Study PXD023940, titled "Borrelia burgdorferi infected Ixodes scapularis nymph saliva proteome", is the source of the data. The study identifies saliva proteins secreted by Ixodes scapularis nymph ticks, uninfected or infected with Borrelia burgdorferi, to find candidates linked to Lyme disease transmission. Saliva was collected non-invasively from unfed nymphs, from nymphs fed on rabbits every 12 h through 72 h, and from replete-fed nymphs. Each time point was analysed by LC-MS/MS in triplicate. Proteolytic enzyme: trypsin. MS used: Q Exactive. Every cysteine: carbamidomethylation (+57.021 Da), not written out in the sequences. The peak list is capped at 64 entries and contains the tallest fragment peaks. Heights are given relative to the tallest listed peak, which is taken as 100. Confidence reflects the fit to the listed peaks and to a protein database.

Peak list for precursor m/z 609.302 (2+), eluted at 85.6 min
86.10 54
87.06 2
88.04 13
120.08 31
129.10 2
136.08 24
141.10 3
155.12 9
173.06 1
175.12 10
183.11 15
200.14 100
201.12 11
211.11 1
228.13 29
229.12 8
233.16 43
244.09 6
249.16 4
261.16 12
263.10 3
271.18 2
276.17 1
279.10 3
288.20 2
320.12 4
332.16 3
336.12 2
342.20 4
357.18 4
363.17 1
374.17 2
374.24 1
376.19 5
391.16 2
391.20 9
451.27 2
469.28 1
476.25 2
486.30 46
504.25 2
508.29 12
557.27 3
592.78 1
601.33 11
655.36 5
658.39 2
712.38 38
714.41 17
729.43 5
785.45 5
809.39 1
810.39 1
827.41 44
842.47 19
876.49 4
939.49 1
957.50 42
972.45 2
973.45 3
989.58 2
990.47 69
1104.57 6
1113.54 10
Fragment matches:
200.14: a2
990.47: y8
86.10: L/I immonium
827.41: y7
712.38: y6
120.08: F immonium
228.13: b2
136.08: Y immonium
88.04: D immonium
508.29: y4
175.12: y1
391.20: b3
655.36: y5
320.12: int(DGF)
973.45: y8-H2O 13C
279.10: int(YD)
87.06: a1
972.45: y8-H2O
288.20: y2
451.27: y3
374.17: b3-NH3
271.18: y2-NH3
336.12: int(YDG)
173.06: int(DG)
810.39: y7-NH3
809.39: y7-H2O
211.11: b2-NH3
Proposed peptide: NLYDGFGYLR, almost certain
Elemental formula: C57H80N14O16
Share of listed intensity explained: 59%
Bonds covered: 8 of 9
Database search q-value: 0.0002
Neutral mass: 1216.589 Da
Apparently also in the isolation window: LFDGALDPLTR/2 at m/z 609.33, with b2 261.16, y2 276.17, b3 376.19, y4 486.30, b5 504.25, y5 601.33, y6 714.41, y7 785.45, y8 842.47, y9 957.50, y10 1104.57